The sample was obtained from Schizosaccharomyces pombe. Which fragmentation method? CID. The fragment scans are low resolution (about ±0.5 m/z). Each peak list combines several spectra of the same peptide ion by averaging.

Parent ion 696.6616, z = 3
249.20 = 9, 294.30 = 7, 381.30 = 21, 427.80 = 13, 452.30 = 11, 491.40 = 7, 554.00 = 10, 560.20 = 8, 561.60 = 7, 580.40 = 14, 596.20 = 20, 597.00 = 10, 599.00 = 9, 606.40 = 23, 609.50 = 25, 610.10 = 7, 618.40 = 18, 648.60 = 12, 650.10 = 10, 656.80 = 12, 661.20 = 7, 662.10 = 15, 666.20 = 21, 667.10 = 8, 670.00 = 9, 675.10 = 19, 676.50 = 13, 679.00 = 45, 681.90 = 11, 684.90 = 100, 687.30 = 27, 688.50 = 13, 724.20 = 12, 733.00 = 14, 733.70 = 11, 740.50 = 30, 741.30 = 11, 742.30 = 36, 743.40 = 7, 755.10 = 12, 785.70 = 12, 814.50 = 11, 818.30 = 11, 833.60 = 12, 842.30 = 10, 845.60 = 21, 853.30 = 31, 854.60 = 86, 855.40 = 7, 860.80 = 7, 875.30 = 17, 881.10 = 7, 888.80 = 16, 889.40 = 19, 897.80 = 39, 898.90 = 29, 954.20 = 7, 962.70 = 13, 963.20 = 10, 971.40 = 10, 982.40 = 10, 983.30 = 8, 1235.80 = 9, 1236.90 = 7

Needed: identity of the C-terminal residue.
Lysine, written K.

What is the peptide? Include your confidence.
  YIQNSPSTNTELC[+57.0215]QASFK	firm

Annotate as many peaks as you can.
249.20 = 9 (a2), 294.30 = 7 (y2), 381.30 = 21 (y3), 427.80 = 13 (?), 452.30 = 11 (y4), 491.40 = 7 (a4), 554.00 = 10 (b10^2), 560.20 = 8 (?), 561.60 = 7 (?), 580.40 = 14 (y5), 596.20 = 20 (?), 597.00 = 10 (?), 599.00 = 9 (?), 606.40 = 23 (b5), 609.50 = 25 (b11-H2O^2), 610.10 = 7 (?), 618.40 = 18 (b11^2), 648.60 = 12 (?), 650.10 = 10 (y11^2), 656.80 = 12 (?), 661.20 = 7 (?), 662.10 = 15 (?), 666.20 = 21 (?), 667.10 = 8 (?), 670.00 = 9 (?), 675.10 = 19 (b12^2), 676.50 = 13 (?), 679.00 = 45 (?), 681.90 = 11 (?), 684.90 = 100 (?), 687.30 = 27 (?), 688.50 = 13 (?), 724.20 = 12 (?), 733.00 = 14 (?), 733.70 = 11 (?), 740.50 = 30 (y6), 741.30 = 11 (?), 742.30 = 36 (y13^2), 743.40 = 7 (?), 755.10 = 12 (b13^2), 785.70 = 12 (y14^2), 814.50 = 11 (?), 818.30 = 11 (?), 833.60 = 12 (y15-H2O^2), 842.30 = 10 (?), 845.60 = 21 (b15-H2O^2), 853.30 = 31 (y7), 854.60 = 86 (b15^2), 855.40 = 7 (?), 860.80 = 7 (?), 875.30 = 17 (?), 881.10 = 7 (?), 888.80 = 16 (?), 889.40 = 19 (?), 897.80 = 39 (b16^2), 898.90 = 29 (?), 954.20 = 7 (y17-H2O^2), 962.70 = 13 (?), 963.20 = 10 (y17^2), 971.40 = 10 (b17^2), 982.40 = 10 (y8), 983.30 = 8 (?), 1235.80 = 9 (?), 1236.90 = 7 (?)

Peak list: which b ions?
b5, b10, b11, b12, b13, b15, b16 and b17.

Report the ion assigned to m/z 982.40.
The peak at m/z 982.40 belongs to y8, i.e. the last 8 residues (ELCQASFK), charge 1+.